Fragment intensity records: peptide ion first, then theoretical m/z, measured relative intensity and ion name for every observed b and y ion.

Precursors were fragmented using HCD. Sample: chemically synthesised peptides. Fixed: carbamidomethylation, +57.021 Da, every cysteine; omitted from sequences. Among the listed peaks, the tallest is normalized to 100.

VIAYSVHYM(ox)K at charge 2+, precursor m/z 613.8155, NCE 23
<peaks>
147.113	4 [y1]
213.160	50 [b2]
284.197	19 [b3]
294.148	5 [y2]
447.260	3 [b4]
457.212	8 [y3]
472.221	8 [y7^2+]
507.739	55 [y8^2+]
564.281	27 [y9^2+]
594.270	11 [y4]
693.339	7 [y5]
770.420	6 [b7]
780.371	25 [y6]
933.483	3 [b8]
943.434	29 [y7]
1014.471	100 [y8]
1080.518	5 [b9]
1127.555	3 [y9]
</peaks>

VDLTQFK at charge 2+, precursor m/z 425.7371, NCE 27
<peaks>
147.113	4 [y1]
215.103	37 [b2]
294.181	19 [y2]
318.689	2 [y5^2+]
328.187	2 [b3]
422.240	9 [y3]
523.287	36 [y4]
636.372	76 [y5]
751.398	100 [y6]
</peaks>

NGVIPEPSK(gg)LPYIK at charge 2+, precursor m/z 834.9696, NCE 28
<peaks>
147.113	1 [y1]
172.072	7 [b2]
271.140	82 [b3]
384.224	24 [b4]
520.313	8 [y4]
530.313	8 [y8^2+]
610.320	2 [b6]
633.397	2 [y5]
643.361	62 [y10^2+]
699.903	27 [y11^2+]
777.948	1 [y13^2+]
1059.620	19 [y8]
1149.626	3 [b10]
1188.662	3 [y9]
1285.715	100 [y10]
1398.799	11 [y11]
</peaks>

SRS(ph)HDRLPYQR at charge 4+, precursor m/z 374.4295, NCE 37
<peaks>
175.119	71 [y1]
244.140	25 [b2]
273.780	5 [b6^3+]
282.150	9 [y4^2+]
303.178	100 [y2]
332.116	1 [b5^2+]
410.167	30 [b6^2+]
411.139	2 [b3]
416.743	27 [y6^2+]
466.241	72 [y3]
466.709	5 [b7^2+]
474.257	37 [y7^2+]
542.786	5 [y8^2+]
563.294	55 [y4]
663.225	3 [b5]
676.378	11 [y5]
704.336	8 [y10^2+]
</peaks>

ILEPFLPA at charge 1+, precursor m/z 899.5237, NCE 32
<peaks>
187.108	87 [y2]
227.175	54 [b2]
300.192	37 [y3]
356.218	38 [b3]
453.271	15 [b4]
544.313	36 [y5]
600.339	100 [b5]
673.356	2 [y6]
713.423	52 [b6]
810.476	1 [b7]
</peaks>

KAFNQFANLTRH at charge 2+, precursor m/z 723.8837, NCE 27
<peaks>
156.077	100 [y1]
312.178	11 [y2]
347.208	15 [b3]
413.226	8 [y3]
526.310	8 [y4]
550.783	7 [y9^2+]
624.318	29 [y10^2+]
640.353	14 [y5]
646.349	47 [b11^2+]
659.836	37 [y11^2+]
711.390	33 [y6]
858.458	43 [y7]
986.517	26 [y8]
1100.560	22 [y9]
1247.628	16 [y10]
1291.691	11 [b11]
1318.665	15 [y11]
</peaks>

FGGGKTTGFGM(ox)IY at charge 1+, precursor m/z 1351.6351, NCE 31
<peaks>
262.119	12 [b3]
295.165	10 [y2]
319.140	23 [b4]
447.235	88 [b5]
548.283	77 [b6]
649.330	90 [b7]
703.312	9 [y6]
706.352	68 [b8]
804.360	15 [y7]
853.420	100 [b9]
905.407	14 [y8]
910.442	42 [b10]
1057.477	36 [b11]
1147.545	8 [y11]
1170.561	31 [b12]
</peaks>

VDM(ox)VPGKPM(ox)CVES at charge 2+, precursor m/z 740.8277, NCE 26
<peaks>
215.103	2 [b2]
235.092	2 [y2]
362.138	71 [b3]
461.206	29 [b4]
510.728	6 [y9^2+]
558.259	2 [b5]
560.262	2 [y10^2+]
574.251	4 [b10^2+]
623.785	3 [b11^2+]
633.780	1 [y11^2+]
688.306	7 [b12^2+]
738.280	10 [y6]
743.376	2 [b7]
866.375	2 [y7]
923.396	4 [y8]
987.464	1 [b9]
1020.449	100 [y9]
1119.517	7 [y10]
1246.563	4 [b11]
</peaks>